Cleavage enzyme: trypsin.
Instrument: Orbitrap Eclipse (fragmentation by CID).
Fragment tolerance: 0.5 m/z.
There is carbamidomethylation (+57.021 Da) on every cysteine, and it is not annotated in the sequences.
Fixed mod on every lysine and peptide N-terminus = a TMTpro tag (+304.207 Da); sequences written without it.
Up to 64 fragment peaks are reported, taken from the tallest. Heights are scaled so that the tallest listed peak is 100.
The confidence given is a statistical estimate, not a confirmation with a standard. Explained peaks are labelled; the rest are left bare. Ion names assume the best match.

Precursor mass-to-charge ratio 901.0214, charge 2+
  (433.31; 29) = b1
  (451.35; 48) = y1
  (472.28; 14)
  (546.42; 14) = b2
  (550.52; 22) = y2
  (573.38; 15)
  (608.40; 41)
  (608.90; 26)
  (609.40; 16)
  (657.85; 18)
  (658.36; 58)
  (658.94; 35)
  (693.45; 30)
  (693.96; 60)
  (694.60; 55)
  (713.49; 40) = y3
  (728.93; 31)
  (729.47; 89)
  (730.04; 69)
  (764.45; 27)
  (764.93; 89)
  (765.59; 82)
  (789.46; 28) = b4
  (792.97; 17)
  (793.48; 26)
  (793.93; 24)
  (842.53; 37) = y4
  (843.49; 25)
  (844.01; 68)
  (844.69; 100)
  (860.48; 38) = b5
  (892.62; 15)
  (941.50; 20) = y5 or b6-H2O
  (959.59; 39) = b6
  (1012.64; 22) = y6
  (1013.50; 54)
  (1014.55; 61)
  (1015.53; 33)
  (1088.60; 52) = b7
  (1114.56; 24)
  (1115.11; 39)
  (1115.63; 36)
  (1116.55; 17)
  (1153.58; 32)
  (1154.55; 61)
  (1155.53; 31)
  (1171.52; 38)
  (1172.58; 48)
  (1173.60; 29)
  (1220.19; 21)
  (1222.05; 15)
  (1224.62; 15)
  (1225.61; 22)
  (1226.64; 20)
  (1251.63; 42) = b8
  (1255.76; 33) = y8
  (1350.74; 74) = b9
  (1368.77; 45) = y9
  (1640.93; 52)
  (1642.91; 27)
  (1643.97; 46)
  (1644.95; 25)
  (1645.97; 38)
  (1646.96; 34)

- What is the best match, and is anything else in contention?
  1. QINEAVEYVK 0.99